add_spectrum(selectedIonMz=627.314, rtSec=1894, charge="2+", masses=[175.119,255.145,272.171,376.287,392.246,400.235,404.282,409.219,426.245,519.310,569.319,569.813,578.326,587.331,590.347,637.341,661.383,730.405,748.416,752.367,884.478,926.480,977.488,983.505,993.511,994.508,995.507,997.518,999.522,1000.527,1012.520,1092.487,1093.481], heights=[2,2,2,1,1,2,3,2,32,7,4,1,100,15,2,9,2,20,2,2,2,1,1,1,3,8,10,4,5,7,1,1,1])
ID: (+304.21)-VDAAS(+79.97)PGPR (confidence 0.99)
Intensity explained: 73%
Observed mass: 1252.613 Da
Order taken from the database: P6-G7
Annotation:
y1 175.12
y2 272.17
y4 426.25
b1 404.28
b2 519.31
b3 590.35
b4 661.38
y2-NH3 255.15
y4-NH3 409.22
y7-H3PO4 637.34
y8-H3PO4 752.37
b5-H3PO4 730.41
b7-H3PO4 884.48
a1 376.29
precursor-H3PO4 2+ 578.33

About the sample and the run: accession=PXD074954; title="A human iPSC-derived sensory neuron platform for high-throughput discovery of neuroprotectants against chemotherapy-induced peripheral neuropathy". The analysed material came from Homo sapiens. Conditions of this sample: run type: fraction series; extract: Fe-NTA phosphopeptide enrichment; fraction: 19. The protease here was trypsin. Acquisition details: instrument Orbitrap Ascend, fragmentation HCD.